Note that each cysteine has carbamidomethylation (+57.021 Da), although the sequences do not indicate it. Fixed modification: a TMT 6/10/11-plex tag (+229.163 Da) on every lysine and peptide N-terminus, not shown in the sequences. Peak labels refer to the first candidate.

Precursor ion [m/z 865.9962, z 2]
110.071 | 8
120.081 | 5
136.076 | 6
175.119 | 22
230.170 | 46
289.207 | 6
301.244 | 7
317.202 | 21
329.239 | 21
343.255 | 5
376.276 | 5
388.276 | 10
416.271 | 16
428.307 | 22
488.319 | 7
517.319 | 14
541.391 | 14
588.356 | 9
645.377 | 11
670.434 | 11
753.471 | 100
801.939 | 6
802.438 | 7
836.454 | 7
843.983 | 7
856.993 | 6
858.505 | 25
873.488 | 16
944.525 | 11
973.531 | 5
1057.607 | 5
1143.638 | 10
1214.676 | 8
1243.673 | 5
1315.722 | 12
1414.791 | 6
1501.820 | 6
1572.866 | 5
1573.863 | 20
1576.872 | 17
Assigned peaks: y1 (175.119), tag ion (230.170), a1 (289.207), b1 (317.202), a2 (388.276), b2 (416.271), y4 (488.319), b3 (517.319), b4 (588.356), b5 (645.377), p-18^2 (856.993), y8 (858.505), b7 (873.488), b8 (944.525), y9 (973.531), b9 (1057.607), y11 (1143.638), y12 (1214.676), b11 (1243.673), y13 (1315.722), y14 (1414.791)
Assignment: SVTAGIDAIGEVTIR - firm, 99%
PTMs: only the fixed ones
Formula: C72[13C]4H132N19[15N]O25
Theoretical neutral mass: 1729.9777 Da
Bond coverage: 11 of 14
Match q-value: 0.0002
Observed mass: 1729.978 Da

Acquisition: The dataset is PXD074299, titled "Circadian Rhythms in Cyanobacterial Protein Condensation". Sample: Synechococcus elongatus PCC 7942 = FACHB-805. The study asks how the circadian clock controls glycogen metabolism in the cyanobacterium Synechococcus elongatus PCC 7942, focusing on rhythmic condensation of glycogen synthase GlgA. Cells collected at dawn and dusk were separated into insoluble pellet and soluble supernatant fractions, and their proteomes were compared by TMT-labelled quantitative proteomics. The sample: strain: PCC 7942; time: dawn; extract: soluble supernatant fraction. The sample was digested using trypsin. Recorded with HCD fragmentation (instrument: Orbitrap Fusion Lumos).